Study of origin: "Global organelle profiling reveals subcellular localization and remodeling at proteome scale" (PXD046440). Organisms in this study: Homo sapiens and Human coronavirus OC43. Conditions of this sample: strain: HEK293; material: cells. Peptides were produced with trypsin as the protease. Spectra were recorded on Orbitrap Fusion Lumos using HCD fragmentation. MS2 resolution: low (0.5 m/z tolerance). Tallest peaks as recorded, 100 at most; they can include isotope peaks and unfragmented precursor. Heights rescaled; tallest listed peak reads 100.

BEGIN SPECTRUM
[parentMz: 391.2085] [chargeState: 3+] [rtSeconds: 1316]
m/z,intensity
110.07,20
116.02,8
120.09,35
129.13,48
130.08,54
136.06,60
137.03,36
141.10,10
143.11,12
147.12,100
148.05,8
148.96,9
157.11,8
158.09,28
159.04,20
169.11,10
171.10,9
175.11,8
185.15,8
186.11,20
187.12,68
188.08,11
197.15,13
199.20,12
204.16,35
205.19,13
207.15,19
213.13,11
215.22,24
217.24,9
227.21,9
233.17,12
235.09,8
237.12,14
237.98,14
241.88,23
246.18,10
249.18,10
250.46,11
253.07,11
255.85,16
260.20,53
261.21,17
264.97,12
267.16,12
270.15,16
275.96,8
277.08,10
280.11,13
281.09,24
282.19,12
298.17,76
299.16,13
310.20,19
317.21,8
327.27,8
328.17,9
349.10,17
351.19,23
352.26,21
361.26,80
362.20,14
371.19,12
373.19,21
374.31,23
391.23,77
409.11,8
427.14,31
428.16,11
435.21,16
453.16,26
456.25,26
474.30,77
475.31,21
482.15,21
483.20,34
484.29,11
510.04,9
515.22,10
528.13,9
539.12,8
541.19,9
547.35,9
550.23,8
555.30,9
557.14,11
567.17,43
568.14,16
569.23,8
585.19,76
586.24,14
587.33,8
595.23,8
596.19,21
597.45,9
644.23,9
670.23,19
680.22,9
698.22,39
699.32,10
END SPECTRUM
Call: C[Carbamidomethyl]HETGLLTIK
Probability correct: 99%
PTMs: carbamidomethylation on C1; Formula: C50H86N14O16S; Calculated monoisotopic mass: 1170.6067 Da; Mass error: -2.6 ppm; Explained intensity: 34%; Bond coverage: 8 of 9; Protein: Rapamycin-insensitive companion of mTOR (RICTOR, Q6R327); Location: 1631-1640; Order not fixed by the main ion series: C1-H2
Peak annotations: 110.07 -> immonium H; 129.13 -> y1-18; 147.12 -> y1; 260.20 -> y2; 270.15 -> a2; 280.11 -> b2-18; 298.17 -> b2; 361.26 -> y3; 362.20 -> y3 isotope; 409.11 -> b3-18; 427.14 -> b3; 428.16 -> b3 isotope; 474.30 -> y4; 475.31 -> y4 isotope; 528.13 -> b4; 585.19 -> b5; 586.24 -> b5 isotope; 698.22 -> b6; 699.32 -> b6 isotope